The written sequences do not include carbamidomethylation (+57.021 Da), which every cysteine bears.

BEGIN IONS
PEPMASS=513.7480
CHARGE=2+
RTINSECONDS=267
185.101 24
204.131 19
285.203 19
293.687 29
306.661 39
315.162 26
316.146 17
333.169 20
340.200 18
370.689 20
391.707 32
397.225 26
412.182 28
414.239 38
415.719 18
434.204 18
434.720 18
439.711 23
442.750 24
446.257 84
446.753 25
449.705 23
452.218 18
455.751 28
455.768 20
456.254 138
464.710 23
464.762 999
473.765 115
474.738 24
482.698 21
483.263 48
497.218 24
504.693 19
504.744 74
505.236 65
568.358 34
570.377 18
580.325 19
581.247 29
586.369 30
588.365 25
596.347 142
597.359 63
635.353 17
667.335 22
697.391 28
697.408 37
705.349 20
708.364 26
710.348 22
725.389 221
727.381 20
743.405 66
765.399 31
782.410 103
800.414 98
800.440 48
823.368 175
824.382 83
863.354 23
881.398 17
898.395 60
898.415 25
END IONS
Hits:
1) KRES[Phospho]IEGK | confident, 99%
Chemical formula: C39H72N13O17P; Theoretical neutral mass: 1025.4907 Da; Error: -9.0 ppm; Matched intensity: 64%; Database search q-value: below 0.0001
Labelled peaks: y(2) at 204.131; b(2) at 285.203; y(3)-H2O at 315.162; y(3)-NH3 at 316.146; y(3) at 333.169; b(7)-H3PO4++ at 391.707; b(3)-NH3 at 397.225; b(6)++ at 412.182; b(3) at 414.239; y(4) at 446.257; y(7)++ at 449.705; precursor-H3PO4++ at 464.762; b(4)-H3PO4 at 483.263; precursor-H2O++ at 504.744; precursor-NH3++ at 505.236; b(4) at 581.247; b(5)-H3PO4 at 596.347; b(6)-H3PO4 at 725.389; b(7)-H3PO4 at 782.410; y(7)-H3PO4 at 800.414; b(6) at 823.368; b(7)-NH3 at 863.354; y(7) at 898.395

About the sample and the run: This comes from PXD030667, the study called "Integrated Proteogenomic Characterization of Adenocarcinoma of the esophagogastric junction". Origin (species): Homo sapiens. Enzymatic digestion was performed using trypsin. Instrument used: autoflex.